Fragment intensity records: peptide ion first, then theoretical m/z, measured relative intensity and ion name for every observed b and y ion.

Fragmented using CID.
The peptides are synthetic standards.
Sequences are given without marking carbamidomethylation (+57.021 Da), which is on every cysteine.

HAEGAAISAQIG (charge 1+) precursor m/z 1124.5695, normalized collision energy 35
mz 466.204 abund 3 b5 / mz 537.242 abund 6 b6 / mz 650.326 abund 21 b7 / mz 737.358 abund 7 b8
mz 787.431 abund 1 y9 / mz 808.395 abund 16 b9 / mz 916.473 abund 4 y10 / mz 936.453 abund 50 b10
mz 987.511 abund 2 y11 / mz 1049.537 abund 100 b11

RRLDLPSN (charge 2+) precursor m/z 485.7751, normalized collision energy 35
mz 220.093 abund 5 y2 / mz 271.164 abund 46 b4^2 / mz 313.210 abund 8 b2 / mz 317.146 abund 27 y3
mz 327.706 abund 9 b5^2 / mz 376.232 abund 5 b6^2 / mz 407.725 abund 2 y7^2 / mz 419.748 abund 14 b7^2
mz 426.294 abund 3 b3 / mz 430.230 abund 100 y4 / mz 541.320 abund 99 b4 / mz 654.405 abund 13 b5

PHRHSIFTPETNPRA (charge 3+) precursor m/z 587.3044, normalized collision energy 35
mz 229.130 abund 1 y4^2 / mz 235.119 abund 7 b2 / mz 264.643 abund 2 b4^2 / mz 308.159 abund 4 b5^2
mz 343.209 abund 8 y3 / mz 344.175 abund 4 y6^2 / mz 364.701 abund 21 b6^2 / mz 391.220 abund 5 b3
mz 392.701 abund 58 y7^2 / mz 438.235 abund 23 b7^2 / mz 443.225 abund 19 y8^2 / mz 457.252 abund 13 y4
mz 488.759 abund 56 b8^2 / mz 528.279 abund 33 b4 / mz 537.286 abund 21 b9^2 / mz 558.299 abund 93 y5
mz 573.301 abund 12 y10^2 / mz 601.807 abund 8 b10^2 / mz 615.311 abund 7 b5 / mz 616.817 abund 3 y11^2
mz 652.331 abund 11 b11^2 / mz 685.347 abund 14 y12^2 / mz 687.342 abund 25 y6 / mz 709.352 abund 10 b12^2
mz 728.395 abund 19 b6 / mz 757.879 abund 9 b13^2 / mz 763.397 abund 22 y13^2 / mz 784.395 abund 100 y7
mz 831.927 abund 17 y14^2 / mz 835.929 abund 22 b14^2 / mz 875.464 abund 10 b7 / mz 885.442 abund 17 y8
mz 976.511 abund 7 b8 / mz 1032.511 abund 11 y9

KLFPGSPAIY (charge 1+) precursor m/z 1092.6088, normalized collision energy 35
mz 389.255 abund 4 b3 / mz 463.255 abund 17 y4 / mz 486.307 abund 1 b4 / mz 543.329 abund 4 b5
mz 550.287 abund 2 y5 / mz 630.361 abund 38 b6 / mz 704.361 abund 100 y7 / mz 727.414 abund 2 b7
mz 798.451 abund 19 b8 / mz 851.430 abund 56 y8 / mz 911.535 abund 98 b9 / mz 964.514 abund 6 y9

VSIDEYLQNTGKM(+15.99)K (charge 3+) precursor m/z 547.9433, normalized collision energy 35
mz 187.108 abund 9 b2 / mz 411.711 abund 1 y7^2 / mz 415.219 abund 2 b4 / mz 468.253 abund 3 y8^2
mz 614.306 abund 9 y10^2 / mz 671.819 abund 40 y11^2 / mz 694.355 abund 1 y6 / mz 707.325 abund 1 b6
mz 728.361 abund 98 y12^2 / mz 771.877 abund 100 y13^2

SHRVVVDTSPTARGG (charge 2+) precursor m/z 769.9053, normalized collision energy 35
mz 381.199 abund 6 b3 / mz 447.743 abund 1 b8^2 / mz 480.268 abund 2 b4 / mz 558.299 abund 4 y6
mz 579.336 abund 5 b5 / mz 625.828 abund 2 b12^2 / mz 645.331 abund 3 y7 / mz 657.860 abund 6 y13^2
mz 678.405 abund 7 b6 / mz 703.879 abund 13 b13^2 / mz 726.389 abund 4 y14^2 / mz 732.389 abund 2 b14^2
mz 746.379 abund 100 y8 / mz 793.432 abund 95 b7 / mz 861.406 abund 8 y9 / mz 894.479 abund 1 b8
mz 960.474 abund 6 y10 / mz 981.511 abund 5 b9 / mz 1059.543 abund 8 y11 / mz 1158.611 abund 14 y12
mz 1179.612 abund 1 b11

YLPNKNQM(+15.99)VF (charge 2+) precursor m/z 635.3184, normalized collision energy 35
mz 265.155 abund 1 y2 / mz 277.155 abund 4 b2 / mz 488.250 abund 7 b4 / mz 497.245 abund 100 y8^2
mz 503.245 abund 2 b8^2 / mz 552.779 abund 15 b9^2 / mz 553.787 abund 2 y9^2 / mz 858.447 abund 1 b7
mz 993.482 abund 12 y8 / mz 1005.482 abund 2 b8

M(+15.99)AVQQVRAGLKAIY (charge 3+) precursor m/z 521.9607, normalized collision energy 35
mz 182.081 abund 6 y1 / mz 219.080 abund 18 b2 / mz 318.148 abund 24 b3 / mz 415.221 abund 6 b7^2
mz 446.207 abund 21 b4 / mz 450.740 abund 3 b8^2 / mz 494.297 abund 18 y4 / mz 495.808 abund 24 y9^2
mz 559.838 abund 21 y10^2 / mz 599.840 abund 6 b11^2 / mz 623.867 abund 85 y11^2 / mz 635.358 abund 12 b12^2
mz 664.403 abund 6 y6 / mz 673.334 abund 100 b6 / mz 691.900 abund 35 b13^2 / mz 708.920 abund 41 y13^2
mz 735.440 abund 6 y7

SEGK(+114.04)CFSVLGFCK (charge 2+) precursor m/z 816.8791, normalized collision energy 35
mz 307.143 abund 18 y2 / mz 362.197 abund 1 y6^2 / mz 405.713 abund 1 y7^2 / mz 412.174 abund 2 b6^2
mz 454.212 abund 10 y3 / mz 455.690 abund 5 b7^2 / mz 479.247 abund 3 y8^2 / mz 505.224 abund 2 b8^2
mz 511.233 abund 53 y4 / mz 516.241 abund 19 b4 / mz 559.262 abund 6 y9^2 / mz 561.766 abund 3 b9^2
mz 590.277 abund 9 b10^2 / mz 624.317 abund 49 y5 / mz 663.811 abund 2 b11^2 / mz 676.272 abund 97 b5
mz 680.331 abund 11 y10^2 / mz 708.842 abund 100 y11^2 / mz 723.386 abund 23 y6 / mz 743.826 abund 8 b12^2
mz 773.363 abund 27 y12^2 / mz 810.418 abund 15 y7 / mz 823.340 abund 3 b6 / mz 910.372 abund 6 b7
mz 957.486 abund 48 y8 / mz 1009.441 abund 27 b8 / mz 1117.517 abund 59 y9 / mz 1122.525 abund 27 b9
mz 1179.546 abund 6 b10 / mz 1326.615 abund 11 b11 / mz 1416.676 abund 3 y11 / mz 1486.645 abund 4 b12

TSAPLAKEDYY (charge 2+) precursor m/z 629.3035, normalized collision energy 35
mz 182.081 abund 9 y1 / mz 189.087 abund 2 b2 / mz 260.124 abund 6 b3 / mz 345.145 abund 16 y2
mz 357.177 abund 2 b4 / mz 399.721 abund 2 b8^2 / mz 451.219 abund 2 y7^2 / mz 457.235 abund 3 b9^2
mz 460.171 abund 2 y3 / mz 470.261 abund 7 b5 / mz 499.745 abund 100 y8^2 / mz 535.264 abund 66 y9^2
mz 538.767 abund 57 b10^2 / mz 541.298 abund 16 b6 / mz 578.780 abund 5 y10^2 / mz 589.214 abund 7 y4
mz 669.393 abund 3 b7 / mz 717.309 abund 18 y5 / mz 788.346 abund 17 y6 / mz 798.436 abund 6 b8
mz 901.430 abund 7 y7 / mz 913.463 abund 26 b9 / mz 998.483 abund 95 y8 / mz 1069.520 abund 16 y9
mz 1076.526 abund 57 b10

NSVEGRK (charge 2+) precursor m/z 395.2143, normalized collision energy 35
mz 147.113 abund 11 y1 / mz 202.082 abund 29 b2 / mz 294.677 abund 29 y5^2 / mz 301.151 abund 64 b3
mz 322.162 abund 7 b6^2 / mz 338.193 abund 61 y6^2 / mz 360.235 abund 50 y3 / mz 430.193 abund 7 b4
mz 489.278 abund 100 y4 / mz 588.346 abund 86 y5 / mz 643.316 abund 14 b6 / mz 675.378 abund 7 y6

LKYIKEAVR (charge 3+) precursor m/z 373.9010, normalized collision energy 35
mz 175.119 abund 10 y1 / mz 242.186 abund 9 b2 / mz 274.187 abund 3 y2 / mz 301.685 abund 11 y5^2
mz 323.718 abund 6 b5^2 / mz 345.224 abund 14 y3 / mz 358.227 abund 7 y6^2 / mz 388.239 abund 4 b6^2
mz 405.250 abund 5 b3 / mz 423.758 abund 1 b7^2 / mz 439.758 abund 100 y7^2 / mz 474.267 abund 26 y4
mz 503.806 abund 42 y8^2 / mz 518.334 abund 5 b4 / mz 602.362 abund 12 y5 / mz 646.429 abund 3 b5
mz 715.446 abund 1 y6

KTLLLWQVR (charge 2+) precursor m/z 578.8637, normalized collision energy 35
mz 175.119 abund 4 y1 / mz 228.663 abund 1 b4^2 / mz 230.150 abund 3 b2 / mz 274.187 abund 2 y2
mz 343.234 abund 2 b3 / mz 378.244 abund 1 b6^2 / mz 402.246 abund 9 y3 / mz 407.750 abund 2 y6^2
mz 442.274 abund 2 b7^2 / mz 456.318 abund 9 b4 / mz 464.292 abund 2 y7^2 / mz 491.808 abund 2 b8^2
mz 514.816 abund 4 y8^2 / mz 569.402 abund 100 b5 / mz 588.325 abund 38 y4 / mz 701.409 abund 38 y5
mz 755.481 abund 4 b6 / mz 814.493 abund 24 y6 / mz 883.540 abund 2 b7 / mz 927.577 abund 26 y7
mz 982.608 abund 7 b8 / mz 1028.625 abund 38 y8